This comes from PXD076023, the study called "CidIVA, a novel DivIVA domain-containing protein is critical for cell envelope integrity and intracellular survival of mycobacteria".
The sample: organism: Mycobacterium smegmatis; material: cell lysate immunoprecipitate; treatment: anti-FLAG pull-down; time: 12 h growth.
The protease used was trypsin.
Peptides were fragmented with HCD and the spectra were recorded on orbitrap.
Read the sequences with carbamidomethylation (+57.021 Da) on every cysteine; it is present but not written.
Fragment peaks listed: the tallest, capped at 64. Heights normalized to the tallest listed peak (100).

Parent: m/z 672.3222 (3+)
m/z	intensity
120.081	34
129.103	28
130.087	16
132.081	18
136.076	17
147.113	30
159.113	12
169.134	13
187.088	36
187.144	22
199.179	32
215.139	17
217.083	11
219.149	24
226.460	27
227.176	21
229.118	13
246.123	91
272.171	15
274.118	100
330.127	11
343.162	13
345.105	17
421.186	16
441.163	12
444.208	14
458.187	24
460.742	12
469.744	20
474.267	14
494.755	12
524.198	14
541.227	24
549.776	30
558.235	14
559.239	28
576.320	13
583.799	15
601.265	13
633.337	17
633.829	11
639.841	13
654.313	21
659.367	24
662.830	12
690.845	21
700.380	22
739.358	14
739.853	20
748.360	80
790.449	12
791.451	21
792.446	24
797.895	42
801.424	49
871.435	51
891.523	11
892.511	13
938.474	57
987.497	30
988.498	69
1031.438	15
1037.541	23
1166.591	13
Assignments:
272.171  y2 +PR
700.380  y6
801.424  y7 +T
938.474  y8 +H
469.744  y8^2
1037.541  y9 +V
1166.591  y10 +E
583.799  y10^2
633.337  y11^2 +V
690.845  y12^2 +D
748.360  y13^2 +D
797.895  y14^2 +V
871.435  y15^2 +F
274.118  b2 +SW
421.186  b3 +F
460.742  y8-18^2
739.358  y13-18^2
739.853  y13-17^2
246.123  a2
229.118  internal-VE
330.127  internal-VDD
120.081  Imm-F
Peptide call: SWFVDDVEVHTAQTQPR (0.99)
Mass error: -4.8 ppm
Cleavages seen: 11 of 16
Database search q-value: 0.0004
Order not fixed by the main ion series: S1-W2, A12-Q15, P16-R17